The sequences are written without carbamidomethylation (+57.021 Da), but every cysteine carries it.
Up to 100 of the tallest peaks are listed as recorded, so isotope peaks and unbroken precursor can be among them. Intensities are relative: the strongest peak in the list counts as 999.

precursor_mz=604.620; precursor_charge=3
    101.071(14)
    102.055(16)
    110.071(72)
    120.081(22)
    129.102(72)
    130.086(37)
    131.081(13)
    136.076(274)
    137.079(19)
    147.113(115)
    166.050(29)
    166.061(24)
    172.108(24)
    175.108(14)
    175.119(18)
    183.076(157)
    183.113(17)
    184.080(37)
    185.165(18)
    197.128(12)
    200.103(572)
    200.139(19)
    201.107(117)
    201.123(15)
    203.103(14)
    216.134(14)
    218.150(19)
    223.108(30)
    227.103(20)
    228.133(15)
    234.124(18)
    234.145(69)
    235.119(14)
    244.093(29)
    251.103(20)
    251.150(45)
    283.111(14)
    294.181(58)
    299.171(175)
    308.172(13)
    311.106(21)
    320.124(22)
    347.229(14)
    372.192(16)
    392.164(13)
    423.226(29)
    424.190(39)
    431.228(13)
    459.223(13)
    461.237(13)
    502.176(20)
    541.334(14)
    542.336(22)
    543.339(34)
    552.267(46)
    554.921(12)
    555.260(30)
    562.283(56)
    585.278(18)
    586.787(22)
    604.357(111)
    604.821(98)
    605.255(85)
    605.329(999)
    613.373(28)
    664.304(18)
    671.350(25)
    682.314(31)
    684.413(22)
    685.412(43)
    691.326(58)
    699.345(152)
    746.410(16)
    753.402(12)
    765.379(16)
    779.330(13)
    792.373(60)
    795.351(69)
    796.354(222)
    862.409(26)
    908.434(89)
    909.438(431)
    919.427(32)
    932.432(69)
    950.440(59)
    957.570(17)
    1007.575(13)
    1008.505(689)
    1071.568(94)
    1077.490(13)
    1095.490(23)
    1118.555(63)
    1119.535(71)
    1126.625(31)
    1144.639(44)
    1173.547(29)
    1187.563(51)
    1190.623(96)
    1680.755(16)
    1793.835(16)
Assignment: none found

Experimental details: Organism(s): Nicotiana benthamiana. Sample conditions: material: leaf nuclear fractions and isolated Cajal bodies; extract: fluorescence-activated sorted nuclei and particles, crosslink reversed; method: label-free, Orbitrap Exploris 480, top20 HCD; pooled peak list. Digestion protease: trypsin. Multiply charged fragments may be listed at their singly charged m/z, since the data were charge-deconvoluted.